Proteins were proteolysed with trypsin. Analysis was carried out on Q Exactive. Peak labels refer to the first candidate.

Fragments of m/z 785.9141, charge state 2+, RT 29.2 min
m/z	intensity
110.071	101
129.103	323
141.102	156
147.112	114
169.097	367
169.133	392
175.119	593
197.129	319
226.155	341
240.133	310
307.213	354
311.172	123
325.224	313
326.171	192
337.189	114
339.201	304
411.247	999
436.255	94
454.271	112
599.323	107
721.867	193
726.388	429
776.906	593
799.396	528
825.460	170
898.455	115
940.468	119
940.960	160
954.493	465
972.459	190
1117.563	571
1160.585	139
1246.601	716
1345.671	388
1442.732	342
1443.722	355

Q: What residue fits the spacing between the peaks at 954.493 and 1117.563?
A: The residue mass of tyrosine (Y) is 163.063, which matches the gap of 163.070.

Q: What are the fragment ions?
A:
- 175.119: y1+ +R
- 411.247: y3+ +HV
- 726.388: y6+ +TVD
- 825.460: y7+ +V
- 954.493: y8+ +E
- 1117.563: y9+ +Y
- 1246.601: y10+ +E
- 1345.671: y11+ +V
- 1442.732: y12+ +P
- 721.867: y12++
- 226.155: b2+ +KP
- 325.224: b3+ +V
- 454.271: b4+ +E
- 1160.585: b10+
- 307.213: b3-H2O+
- 436.255: b4-H2O+
- 599.323: b5-H2O+
- 776.906: precursor-H2O++
- 169.133: int. PV-CO
- 197.129: int. PV
- 326.171: int. PVE
- 110.071: immonium H

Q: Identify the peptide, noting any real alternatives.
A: KPVEYEVTVDHVR, probability 99%

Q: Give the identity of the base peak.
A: m/z: 411.247 | Ion: y3+ | Description: the last 3 residues (HVR), charge 1+

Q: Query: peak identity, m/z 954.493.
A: mz=954.493; ion=y8+; description=the last 8 residues (EVTVDHVR), charge 1+

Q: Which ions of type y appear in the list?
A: y1, y3, y6, y7, y8, y9, y10, y11 and y12.